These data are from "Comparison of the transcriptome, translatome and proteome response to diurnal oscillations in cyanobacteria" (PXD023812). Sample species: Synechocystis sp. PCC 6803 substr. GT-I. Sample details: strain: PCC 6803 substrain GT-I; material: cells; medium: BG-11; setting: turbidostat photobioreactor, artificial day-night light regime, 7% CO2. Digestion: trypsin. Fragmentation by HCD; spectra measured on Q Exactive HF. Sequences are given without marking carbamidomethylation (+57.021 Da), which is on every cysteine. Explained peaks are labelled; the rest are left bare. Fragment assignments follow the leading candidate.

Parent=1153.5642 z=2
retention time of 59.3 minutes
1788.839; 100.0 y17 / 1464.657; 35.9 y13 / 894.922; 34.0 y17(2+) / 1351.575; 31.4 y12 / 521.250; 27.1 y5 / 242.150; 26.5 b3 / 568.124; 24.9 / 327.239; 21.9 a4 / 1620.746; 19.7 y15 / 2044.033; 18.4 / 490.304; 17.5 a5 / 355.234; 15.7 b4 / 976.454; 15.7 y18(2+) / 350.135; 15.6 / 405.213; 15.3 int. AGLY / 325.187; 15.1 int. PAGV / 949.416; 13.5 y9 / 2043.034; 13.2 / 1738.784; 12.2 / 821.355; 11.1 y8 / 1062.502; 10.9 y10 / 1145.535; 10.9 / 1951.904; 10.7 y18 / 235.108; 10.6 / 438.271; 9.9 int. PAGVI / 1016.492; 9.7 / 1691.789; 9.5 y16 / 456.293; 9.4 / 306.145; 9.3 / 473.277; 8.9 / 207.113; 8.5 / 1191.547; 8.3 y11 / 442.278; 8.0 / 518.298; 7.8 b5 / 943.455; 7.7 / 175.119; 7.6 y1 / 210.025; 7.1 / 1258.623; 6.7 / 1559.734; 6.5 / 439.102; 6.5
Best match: LAGLYPAGVICEIQNADGSMAR (confidence 99%)
Monoisotopic mass: 2305.1195 Da | Explained intensity: 71% | Protein's organism: Synechocystis sp. | Measured neutral mass: 2305.114 Da | Order taken from the database: L1-G3, G8-V9, N15-D17, G18-A21